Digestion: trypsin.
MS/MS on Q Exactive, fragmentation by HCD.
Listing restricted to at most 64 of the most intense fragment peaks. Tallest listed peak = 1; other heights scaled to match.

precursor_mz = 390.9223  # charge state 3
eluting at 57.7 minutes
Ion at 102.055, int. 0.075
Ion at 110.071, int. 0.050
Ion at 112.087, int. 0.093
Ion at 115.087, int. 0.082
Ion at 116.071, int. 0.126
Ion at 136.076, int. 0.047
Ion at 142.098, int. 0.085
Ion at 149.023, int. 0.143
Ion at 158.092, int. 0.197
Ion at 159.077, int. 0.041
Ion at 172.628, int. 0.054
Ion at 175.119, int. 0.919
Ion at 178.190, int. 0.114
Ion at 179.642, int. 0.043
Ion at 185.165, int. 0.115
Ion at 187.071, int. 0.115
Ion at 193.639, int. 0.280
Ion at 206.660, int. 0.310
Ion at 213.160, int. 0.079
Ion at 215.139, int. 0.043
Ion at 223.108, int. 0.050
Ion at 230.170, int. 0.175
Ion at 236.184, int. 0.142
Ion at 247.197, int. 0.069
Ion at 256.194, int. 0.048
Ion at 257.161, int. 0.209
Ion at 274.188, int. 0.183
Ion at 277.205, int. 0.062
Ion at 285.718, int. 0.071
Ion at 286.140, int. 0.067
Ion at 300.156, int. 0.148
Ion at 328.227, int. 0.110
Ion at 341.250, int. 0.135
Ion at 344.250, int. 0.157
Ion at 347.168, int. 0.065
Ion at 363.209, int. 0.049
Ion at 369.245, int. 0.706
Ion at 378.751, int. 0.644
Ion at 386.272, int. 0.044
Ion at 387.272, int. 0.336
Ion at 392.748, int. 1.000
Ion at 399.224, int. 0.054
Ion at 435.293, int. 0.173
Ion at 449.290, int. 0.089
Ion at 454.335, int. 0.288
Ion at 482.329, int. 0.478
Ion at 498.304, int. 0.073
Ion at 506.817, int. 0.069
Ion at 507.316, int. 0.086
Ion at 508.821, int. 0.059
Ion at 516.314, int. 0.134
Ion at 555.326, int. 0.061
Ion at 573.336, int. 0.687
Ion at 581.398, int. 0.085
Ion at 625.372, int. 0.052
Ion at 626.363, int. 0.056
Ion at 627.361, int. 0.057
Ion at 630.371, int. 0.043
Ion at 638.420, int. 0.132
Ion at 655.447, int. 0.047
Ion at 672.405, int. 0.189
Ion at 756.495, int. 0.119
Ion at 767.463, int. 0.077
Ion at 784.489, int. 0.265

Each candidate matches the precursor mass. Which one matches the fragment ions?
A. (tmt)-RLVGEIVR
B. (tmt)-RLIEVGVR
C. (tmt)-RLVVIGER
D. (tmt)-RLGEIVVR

Select A ((tmt)-RLVGEIVR). Matches among the b and y ions: 13 for A, 6 for B, 5 for C and 6 for D.

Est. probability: 0.85
Not ruled out: (tmt)-RIVGELVR	0.10
Annotated peaks for the leading candidate: 102.055 = imm E, 112.087 = imm R-NH3, 158.092 = y1-NH3, 159.077 = int GE-CO, 175.119 = y1, 185.165 = int LV-CO, 187.071 = int GE, 193.639 = b1++, 213.160 = int LV, 230.170 = tag ion, 257.161 = y2-NH3, 274.188 = y2, 286.140 = int VGE, 300.156 = int GEI, 328.227 = b4++, 386.272 = b1, 387.272 = y3, 392.748 = b5++, 399.224 = int LVGE, 449.290 = b6++, 482.329 = b2-NH3, 498.304 = y4-H2O, 516.314 = y4, 555.326 = y5-H2O, 573.336 = y5, 581.398 = b3-NH3, 638.420 = b4-NH3, 655.447 = b4, 672.405 = y6, 756.495 = a5, 767.463 = b5-NH3, 784.489 = b5